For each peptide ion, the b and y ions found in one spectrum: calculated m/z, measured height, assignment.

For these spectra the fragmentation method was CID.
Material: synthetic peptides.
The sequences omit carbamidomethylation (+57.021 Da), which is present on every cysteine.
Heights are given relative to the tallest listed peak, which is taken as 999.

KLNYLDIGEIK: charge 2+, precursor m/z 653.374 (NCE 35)
242.186	103	b2
260.197	221	y2
280.176	2	y5(2+)
356.229	25	b3
374.205	5	b6(2+)
389.239	22	y3
394.232	2	y7(2+)
446.261	192	y4
459.258	23	b8(2+)
519.293	65	b4
523.779	48	b9(2+)
532.785	15	y9(2+)
559.345	999	y5
580.322	29	b10(2+)
589.327	40	y10(2+)
632.377	140	b5
674.372	226	y6
747.404	841	b6
787.456	306	y7
860.488	176	b7
917.509	60	b8
950.519	247	y8
1046.552	640	b9
1064.562	625	y9
1159.636	383	b10
1177.646	525	y10

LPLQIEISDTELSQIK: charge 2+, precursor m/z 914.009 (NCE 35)
260.197	16	y2
324.228	29	b3
388.255	40	y3
452.287	235	b4
467.248	20	y8(2+)
475.287	115	y4
565.371	168	b5
567.306	10	y10(2+)
588.372	214	y5
631.827	12	y11(2+)
688.369	24	y12(2+)
694.413	280	b6
717.414	76	y6
752.399	24	y13(2+)
807.497	249	b7
818.462	294	y7
857.467	308	y15(2+)
894.529	42	b8
933.489	231	y8
1009.556	182	b9
1020.521	935	y9
1110.604	42	b10
1133.605	493	y10
1239.647	157	b11
1262.647	999	y11
1352.731	69	b12
1375.731	442	y12
1439.763	30	b13
1503.790	126	y13
1567.821	70	b14
1616.874	84	y14
1680.905	33	b15
1713.927	2	y15

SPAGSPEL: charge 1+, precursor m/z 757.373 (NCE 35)
256.129	46	b3
261.145	12	y2
313.151	51	b4
358.197	999	y3
400.183	854	b5
445.229	186	y4
497.235	38	b6
502.251	94	y5
573.288	93	y6
626.278	365	b7
670.341	82	y7

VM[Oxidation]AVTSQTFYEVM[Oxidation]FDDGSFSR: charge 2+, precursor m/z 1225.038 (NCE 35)
409.219	52	y3
417.217	79	b4
496.251	50	y4
518.264	30	b5
553.273	254	y5
588.753	15	y10(2+)
605.296	26	b6
668.300	219	y6
733.355	79	b7
734.806	14	y12(2+)
783.327	304	y7
834.403	65	b8
858.864	22	y14(2+)
922.893	8	y15(2+)
930.395	528	y8
966.409	12	y16(2+)
981.471	160	b9
1066.468	52	y18(2+)
1077.431	999	y9
1101.986	97	y19(2+)
1144.534	181	b10
1175.504	115	y20(2+)
1176.499	624	y10
1273.577	174	b11
1305.542	600	y11
1372.645	281	b12
1468.605	745	y12
1519.681	214	b13
1615.673	441	y13
1666.749	92	b14
1716.721	343	y14
1781.776	75	b15
1844.780	112	y15
1896.803	126	b16
1931.812	194	y16
1953.824	18	b17

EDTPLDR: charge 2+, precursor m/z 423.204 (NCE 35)
175.119	73	y1
245.077	34	b2
250.645	780	y4(2+)
290.146	326	y2
301.169	169	y5(2+)
346.124	43	b3
358.682	4	y6(2+)
403.230	108	y3
443.177	1	b4
500.283	999	y4
556.261	3	b5
601.330	84	y5
671.288	5	b6
716.357	3	y6

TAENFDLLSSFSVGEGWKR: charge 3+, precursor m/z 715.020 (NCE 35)
245.150	13	y3(2+)
302.135	47	b3
303.214	16	y2
338.182	9	y5(2+)
366.693	28	y6(2+)
416.178	69	b4
416.227	69	y7(2+)
489.293	78	y3
533.277	65	y9(2+)
546.315	108	y4
563.246	104	b5
576.793	71	y10(2+)
620.309	301	y11(2+)
675.357	88	y5
676.852	365	y12(2+)
678.273	97	b6
732.379	97	y6
733.394	306	y13(2+)
790.907	999	y14(2+)
791.357	999	b7
831.447	35	y7
864.441	669	y15(2+)
904.441	43	b8
918.479	38	y8
984.971	39	b18(2+)
991.473	42	b9
1065.548	13	y9
1078.505	10	b10
1152.580	24	y10
1225.573	9	b11
1239.612	15	y11
1352.696	4	y12
1465.780	1	y13
1580.807	2	y14

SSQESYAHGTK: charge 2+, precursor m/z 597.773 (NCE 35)
175.071	34	b2
248.160	37	y2
257.143	38	y5(2+)
303.130	76	b3
305.182	341	y3
382.190	18	y7(2+)
432.173	184	b4
442.241	338	y4
445.686	15	b8(2+)
446.712	19	y8(2+)
474.196	32	b9(2+)
510.741	481	y9(2+)
513.278	407	y5
519.205	86	b5
554.257	422	y10(2+)
676.341	398	y6
682.268	28	b6
753.305	86	b7
763.373	999	y7
890.364	386	b8
892.416	832	y8
947.385	59	b9
1020.474	155	y9
1048.433	201	b10
1107.506	2	y10

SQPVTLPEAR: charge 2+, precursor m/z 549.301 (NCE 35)
175.119	1	y1
216.098	176	b2
246.156	6	y2
293.171	1	y5(2+)
313.151	4	b3
343.695	1	y6(2+)
375.199	1	y3
393.229	1	y7(2+)
412.219	39	b4
441.756	999	y8(2+)
472.251	98	y4
505.785	4	y9(2+)
513.267	26	b5
585.336	39	y5
626.351	54	b6
686.383	77	y6
723.404	1	b7
785.452	12	y7
852.446	4	b8
882.504	652	y8
923.483	2	b9